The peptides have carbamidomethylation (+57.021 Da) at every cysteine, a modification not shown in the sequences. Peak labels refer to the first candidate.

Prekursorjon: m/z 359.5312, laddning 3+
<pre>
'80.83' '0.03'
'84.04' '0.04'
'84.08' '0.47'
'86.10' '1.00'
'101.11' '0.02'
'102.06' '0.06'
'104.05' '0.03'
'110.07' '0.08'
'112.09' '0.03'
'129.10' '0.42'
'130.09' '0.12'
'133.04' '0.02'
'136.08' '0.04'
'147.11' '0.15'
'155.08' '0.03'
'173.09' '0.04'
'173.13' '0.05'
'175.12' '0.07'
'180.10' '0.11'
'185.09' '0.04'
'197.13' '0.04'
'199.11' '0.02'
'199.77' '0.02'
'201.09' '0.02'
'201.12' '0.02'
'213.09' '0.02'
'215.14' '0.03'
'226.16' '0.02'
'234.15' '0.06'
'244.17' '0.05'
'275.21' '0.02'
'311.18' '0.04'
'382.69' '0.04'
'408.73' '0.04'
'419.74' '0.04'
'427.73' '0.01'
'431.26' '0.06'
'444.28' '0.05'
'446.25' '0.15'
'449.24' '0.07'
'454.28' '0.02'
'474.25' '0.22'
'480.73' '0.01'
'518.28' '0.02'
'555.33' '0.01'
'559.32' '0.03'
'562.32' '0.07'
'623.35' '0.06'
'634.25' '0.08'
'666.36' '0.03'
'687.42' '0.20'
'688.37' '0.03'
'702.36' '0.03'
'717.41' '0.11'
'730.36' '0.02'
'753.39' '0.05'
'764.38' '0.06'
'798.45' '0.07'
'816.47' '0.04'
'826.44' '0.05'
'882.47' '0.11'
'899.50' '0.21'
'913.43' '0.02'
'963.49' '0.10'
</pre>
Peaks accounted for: 84.04 = imm(E-H2O); 84.08 = imm(K-NH3); 86.10 = imm(L/I); 101.11 = imm(K); 102.06 = imm(E); 104.05 = imm(M); 112.09 = imm(R-NH3); 129.10 = y1-H2O; 130.09 = y1-NH3; 147.11 = y1; 197.13 = b2-CH4SO; 234.15 = y2; 408.73 = y7^2+; 444.28 = y4; 454.28 = internal SRPL; 666.36 = b6-CH4SO; 687.42 = y6; 702.36 = a6; 730.36 = b6; 798.45 = y7-H2O; 816.47 = y7; 899.50 = y8-CH4SO; 963.49 = y8
Putative peptide: IM[+15.9949]ESRPLSK [near certain]
Modified residues: oxidation on M2
Precursor error: +2.0 ppm
Explained intensity: 61%

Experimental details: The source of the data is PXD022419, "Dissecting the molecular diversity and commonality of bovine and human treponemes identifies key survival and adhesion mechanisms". The sample: organism: Treponema phagedenis; material: cell pellet. Peptides were produced with trypsin as the protease. Spectrometer: Q Exactive.